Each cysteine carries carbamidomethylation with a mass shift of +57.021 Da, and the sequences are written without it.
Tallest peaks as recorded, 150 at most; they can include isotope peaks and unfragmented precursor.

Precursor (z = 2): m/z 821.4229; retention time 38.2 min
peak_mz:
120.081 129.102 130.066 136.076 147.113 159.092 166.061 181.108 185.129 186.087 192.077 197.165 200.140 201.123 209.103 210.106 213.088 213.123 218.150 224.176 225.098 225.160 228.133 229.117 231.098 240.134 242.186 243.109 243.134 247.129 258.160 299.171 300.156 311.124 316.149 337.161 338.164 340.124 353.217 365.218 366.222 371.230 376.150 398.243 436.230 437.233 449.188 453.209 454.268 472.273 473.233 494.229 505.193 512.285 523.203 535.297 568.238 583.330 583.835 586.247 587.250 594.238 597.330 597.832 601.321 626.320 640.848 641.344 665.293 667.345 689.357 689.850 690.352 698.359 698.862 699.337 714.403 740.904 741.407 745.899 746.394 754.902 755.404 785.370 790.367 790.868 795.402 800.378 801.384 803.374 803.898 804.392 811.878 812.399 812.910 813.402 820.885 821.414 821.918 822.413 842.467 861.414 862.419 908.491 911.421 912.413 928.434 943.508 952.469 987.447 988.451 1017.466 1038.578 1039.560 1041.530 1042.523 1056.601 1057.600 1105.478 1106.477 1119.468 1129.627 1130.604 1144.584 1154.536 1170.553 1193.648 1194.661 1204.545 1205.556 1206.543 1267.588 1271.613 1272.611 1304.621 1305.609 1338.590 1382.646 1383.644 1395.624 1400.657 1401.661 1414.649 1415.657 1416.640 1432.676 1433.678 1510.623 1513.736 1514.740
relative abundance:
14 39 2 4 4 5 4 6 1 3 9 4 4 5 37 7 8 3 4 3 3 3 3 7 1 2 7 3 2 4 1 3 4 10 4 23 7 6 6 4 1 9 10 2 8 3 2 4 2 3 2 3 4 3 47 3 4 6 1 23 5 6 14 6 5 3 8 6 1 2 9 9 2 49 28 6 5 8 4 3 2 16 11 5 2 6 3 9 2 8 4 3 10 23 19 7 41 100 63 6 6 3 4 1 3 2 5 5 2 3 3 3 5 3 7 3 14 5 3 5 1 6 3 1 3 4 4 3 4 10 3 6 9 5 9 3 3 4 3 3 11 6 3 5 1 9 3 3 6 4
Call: KLETELQTLHSDLD - 0.99
Elemental formula: C70H116N18O27
Explained intensity: 37%
Cleavages seen: 13 of 13
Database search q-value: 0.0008
Protein match: Myosin heavy chain, muscle (PSYICH_LOCUS1747, A0A9P0CBR1)
Position in protein: 1726-1739
Protein's organism: Psylliodes chrysocephalus
Observed mass: 1640.831 Da
Residues whose order the peaks leave open: none
Ion assignments:
213.09 → int. ET-H2O
224.18 → b2-H2O
225.10 → int. HS
225.16 → b2-NH3
229.12 → y2-H2O
231.10 → int. ET
242.19 → b2
243.13 → int. LE
247.13 → y2
316.15 → int. SDL
340.12 → int. HSD
353.22 → b3-H2O
371.23 → b3
449.19 → y4
453.21 → int. LHSD
454.27 → b4-H2O
472.27 → b4
568.24 → y5-H2O
586.25 → y5
587.25 → y5 isotope
597.33 → b10^2
597.83 → b10^2 isotope
601.32 → b5
640.85 → b11^2
641.34 → b11^2 isotope
689.36 → b12-H2O^2
689.85 → b12-NH3^2
690.35 → b12-NH3^2 isotope
698.36 → b12^2
698.86 → b12^2 isotope
699.34 → y6
714.40 → b6
745.90 → b13-H2O^2
746.39 → b13-H2O^2 isotope
754.90 → b13^2
755.40 → b13^2 isotope
800.38 → y7
801.38 → y7 isotope
812.91 → p-NH3^2
842.47 → b7
911.42 → y8-NH3
928.43 → y8
943.51 → b8
1038.58 → b9-H2O
1039.56 → b9-NH3
1041.53 → y9
1056.60 → b9
1057.60 → b9 isotope
1170.55 → y10
1193.65 → b10
1194.66 → b10 isotope
1271.61 → y11
1272.61 → y11 isotope
1382.65 → y12-H2O
1383.64 → y12-H2O isotope
1400.66 → y12
1401.66 → y12 isotope
1513.74 → y13
1514.74 → y13 isotope

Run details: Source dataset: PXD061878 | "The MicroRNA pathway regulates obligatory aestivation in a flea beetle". Taxon: Psylliodes chrysocephalus. Conditions of this sample: material: whole body, adult females (pool of 4). Digestion: trypsin. The peptide ions were fragmented by HCD; the mass spectrometer was Q Exactive.